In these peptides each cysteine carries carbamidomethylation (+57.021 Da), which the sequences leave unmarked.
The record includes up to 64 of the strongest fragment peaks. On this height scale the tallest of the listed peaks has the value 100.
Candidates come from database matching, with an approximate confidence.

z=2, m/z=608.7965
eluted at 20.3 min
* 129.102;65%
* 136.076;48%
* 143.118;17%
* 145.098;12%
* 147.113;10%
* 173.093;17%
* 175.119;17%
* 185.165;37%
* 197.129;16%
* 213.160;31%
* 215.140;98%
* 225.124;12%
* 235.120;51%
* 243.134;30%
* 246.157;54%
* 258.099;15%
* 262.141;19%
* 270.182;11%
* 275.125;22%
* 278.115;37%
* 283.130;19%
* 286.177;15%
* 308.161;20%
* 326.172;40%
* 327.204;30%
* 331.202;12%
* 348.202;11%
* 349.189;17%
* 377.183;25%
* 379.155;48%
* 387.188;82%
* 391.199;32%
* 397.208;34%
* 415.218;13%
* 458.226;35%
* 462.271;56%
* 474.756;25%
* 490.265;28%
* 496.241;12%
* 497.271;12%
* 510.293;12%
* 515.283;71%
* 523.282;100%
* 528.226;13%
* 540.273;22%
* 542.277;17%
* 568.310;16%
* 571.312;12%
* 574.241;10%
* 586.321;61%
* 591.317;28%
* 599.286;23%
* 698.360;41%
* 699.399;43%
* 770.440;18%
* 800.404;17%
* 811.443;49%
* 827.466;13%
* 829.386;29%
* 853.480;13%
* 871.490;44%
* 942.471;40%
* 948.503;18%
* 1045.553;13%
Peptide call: HHITADGFYR
Estimated confidence: 90%
Modified residues: none; Elemental formula: C55H77N17O15; Mass error: -0.0 ppm; Intensity explained: 10%; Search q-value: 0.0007; Precursor neutral mass: 1215.578 Da; Residues whose order the peaks leave open: T4-D6, G7-Y9
Fragment assignments:
* 129.102;65% [unknown]
* 136.076;48% [Imm-Y]
* 143.118;17% [unknown]
* 145.098;12% [unknown]
* 147.113;10% [unknown]
* 173.093;17% [unknown]
* 175.119;17% [y1]
* 185.165;37% [unknown]
* 197.129;16% [unknown]
* 213.160;31% [unknown]
* 215.140;98% [unknown]
* 225.124;12% [unknown]
* 235.120;51% [unknown]
* 243.134;30% [unknown]
* 246.157;54% [unknown]
* 258.099;15% [unknown]
* 262.141;19% [unknown]
* 270.182;11% [unknown]
* 275.125;22% [b2]
* 278.115;37% [unknown]
* 283.130;19% [unknown]
* 286.177;15% [unknown]
* 308.161;20% [unknown]
* 326.172;40% [unknown]
* 327.204;30% [unknown]
* 331.202;12% [unknown]
* 348.202;11% [unknown]
* 349.189;17% [unknown]
* 377.183;25% [unknown]
* 379.155;48% [unknown]
* 387.188;82% [unknown]
* 391.199;32% [unknown]
* 397.208;34% [unknown]
* 415.218;13% [unknown]
* 458.226;35% [unknown]
* 462.271;56% [unknown]
* 474.756;25% [unknown]
* 490.265;28% [unknown]
* 496.241;12% [unknown]
* 497.271;12% [unknown]
* 510.293;12% [unknown]
* 515.283;71% [unknown]
* 523.282;100% [unknown]
* 528.226;13% [unknown]
* 540.273;22% [y9²⁺]
* 542.277;17% [y4]
* 568.310;16% [unknown]
* 571.312;12% [unknown]
* 574.241;10% [unknown]
* 586.321;61% [unknown]
* 591.317;28% [unknown]
* 599.286;23% [unknown]
* 698.360;41% [unknown]
* 699.399;43% [unknown]
* 770.440;18% [unknown]
* 800.404;17% [unknown]
* 811.443;49% [unknown]
* 827.466;13% [unknown]
* 829.386;29% [y7]
* 853.480;13% [unknown]
* 871.490;44% [unknown]
* 942.471;40% [y8]
* 948.503;18% [unknown]
* 1045.553;13% [unknown]

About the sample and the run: The protein sample was treated with trypsin for digestion. Acquisition details: instrument LTQ Orbitrap Elite, fragmentation HCD.